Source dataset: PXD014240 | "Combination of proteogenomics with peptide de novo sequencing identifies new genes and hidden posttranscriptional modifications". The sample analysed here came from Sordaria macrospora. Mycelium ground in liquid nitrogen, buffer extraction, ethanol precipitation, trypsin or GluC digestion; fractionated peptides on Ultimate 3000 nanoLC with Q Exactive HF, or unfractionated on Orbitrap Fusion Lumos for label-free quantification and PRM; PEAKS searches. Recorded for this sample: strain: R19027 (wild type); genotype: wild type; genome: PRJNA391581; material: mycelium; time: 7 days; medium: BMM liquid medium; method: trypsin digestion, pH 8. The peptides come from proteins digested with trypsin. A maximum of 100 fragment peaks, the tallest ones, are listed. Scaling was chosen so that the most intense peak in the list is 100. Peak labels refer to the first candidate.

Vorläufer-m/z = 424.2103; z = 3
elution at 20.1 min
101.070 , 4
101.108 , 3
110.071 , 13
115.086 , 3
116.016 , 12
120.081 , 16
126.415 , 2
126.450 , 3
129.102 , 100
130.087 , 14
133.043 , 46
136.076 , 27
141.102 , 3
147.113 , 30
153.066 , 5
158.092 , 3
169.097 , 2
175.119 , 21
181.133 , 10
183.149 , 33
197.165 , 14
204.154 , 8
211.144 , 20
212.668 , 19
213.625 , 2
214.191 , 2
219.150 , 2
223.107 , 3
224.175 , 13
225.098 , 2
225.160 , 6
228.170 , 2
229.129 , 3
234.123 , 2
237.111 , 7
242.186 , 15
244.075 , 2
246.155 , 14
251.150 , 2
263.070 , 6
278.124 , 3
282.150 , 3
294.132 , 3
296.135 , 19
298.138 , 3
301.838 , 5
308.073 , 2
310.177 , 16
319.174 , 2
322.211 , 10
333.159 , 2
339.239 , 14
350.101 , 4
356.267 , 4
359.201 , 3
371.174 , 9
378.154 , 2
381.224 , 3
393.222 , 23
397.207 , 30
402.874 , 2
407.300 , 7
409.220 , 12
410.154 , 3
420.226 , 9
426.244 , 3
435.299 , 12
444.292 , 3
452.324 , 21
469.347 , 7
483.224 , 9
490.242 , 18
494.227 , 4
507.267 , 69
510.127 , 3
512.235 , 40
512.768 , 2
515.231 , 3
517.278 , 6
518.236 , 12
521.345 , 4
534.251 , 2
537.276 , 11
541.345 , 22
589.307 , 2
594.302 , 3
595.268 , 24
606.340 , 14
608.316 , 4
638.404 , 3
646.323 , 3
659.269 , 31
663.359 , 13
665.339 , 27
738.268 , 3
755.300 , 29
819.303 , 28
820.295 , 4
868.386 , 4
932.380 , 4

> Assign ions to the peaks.
y1 +K at 147.113 | y2 +Y at 310.177 | y3 +S at 397.207 | y4 +D at 512.235 | y5 +M[+15.9949] at 659.269 | y6 +C[+57.0215] at 819.303 | y6++ at 410.154 | y7 +I at 932.380 | b2 +KL at 242.186 | b3 +P at 339.239 | b4 +I at 452.324 | y1-H2O at 129.102 | y1-NH3 at 130.087 | y4-H2O at 494.227 | y5-CH4SO at 595.268 | y6-CH4SO at 755.300 | y6-CH4SO++ at 378.154 | y7-CH4SO at 868.386 | b2-H2O at 224.175 | b2-NH3 at 225.160 | b3-NH3 at 322.211 | b4-NH3 at 435.299 | a1 at 101.108 | a2 at 214.191 | int. M[+15.9949]DS at 350.101 | int. PIC[+57.0215] at 371.174 | immonium C(cam) at 133.043 | immonium Y at 136.076

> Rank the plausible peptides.
- KLPIC[+57.0215]M[+15.9949]DSYK, 99%
Likely also present: ASHIQAGVNFAR [z=3] - y1 at 175.119 | y2 at 246.155 | b3 at 296.135 | y3 at 393.222 | b4 at 409.220 | y4 at 507.267 | b5 at 537.276 | y5 at 606.340 | b6 at 608.316 | y6 at 663.359 | b7 at 665.339